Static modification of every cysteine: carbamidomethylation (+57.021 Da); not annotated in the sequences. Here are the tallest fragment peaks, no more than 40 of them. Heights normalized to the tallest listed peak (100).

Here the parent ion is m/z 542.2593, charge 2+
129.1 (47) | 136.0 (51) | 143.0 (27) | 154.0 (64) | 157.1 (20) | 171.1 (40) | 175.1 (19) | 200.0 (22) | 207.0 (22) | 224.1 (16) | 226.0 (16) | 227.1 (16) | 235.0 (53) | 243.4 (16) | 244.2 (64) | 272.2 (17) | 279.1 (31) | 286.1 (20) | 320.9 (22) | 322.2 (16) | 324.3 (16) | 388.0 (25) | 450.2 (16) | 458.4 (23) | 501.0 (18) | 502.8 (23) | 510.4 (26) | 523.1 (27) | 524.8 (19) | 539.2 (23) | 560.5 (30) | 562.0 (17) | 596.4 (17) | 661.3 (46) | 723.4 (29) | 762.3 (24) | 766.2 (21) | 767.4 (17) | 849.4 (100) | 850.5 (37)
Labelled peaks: {"175.1": "y1 +R", "560.5": "y5", "661.3": "y6 +T", "762.3": "y7 +T", "849.4": "y8 +S", "235.0": "b2 +SM[Oxidation]", "322.2": "b3 +S", "157.1": "y1-18", "286.1": "y2-17", "207.0": "a2", "850.5": "y8 isotope"}
Peptide: SM[Oxidation]STTGSLQR, probability 99%
PTMs: oxidation on M2
Calculated mass: 1082.5026 Da
Precursor error: +1.3 ppm
Bonds covered: 5 of 9
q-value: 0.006
From protein: Cytoplasmic linker associated protein 1 (Clasp1, F1LNQ9)
Measured neutral mass: 1082.504 Da
Residues the ladder does not order: S1-M2, G6-Q9

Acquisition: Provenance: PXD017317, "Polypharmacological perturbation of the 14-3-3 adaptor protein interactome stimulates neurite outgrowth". Species of origin: Rattus norvegicus. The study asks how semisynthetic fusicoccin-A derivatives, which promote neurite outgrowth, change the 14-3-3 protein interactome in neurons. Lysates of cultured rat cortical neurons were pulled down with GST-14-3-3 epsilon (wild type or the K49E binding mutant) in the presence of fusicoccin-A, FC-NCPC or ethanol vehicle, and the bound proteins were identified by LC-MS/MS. Experimental condition: material: cortical neuron lysate; time: 7 days in vitro; extract: GST-14-3-3 epsilon pull-down. Proteins were digested with trypsin. The mass spectrometer was Orbitrap Fusion. Fragment tolerance: 0.5 m/z.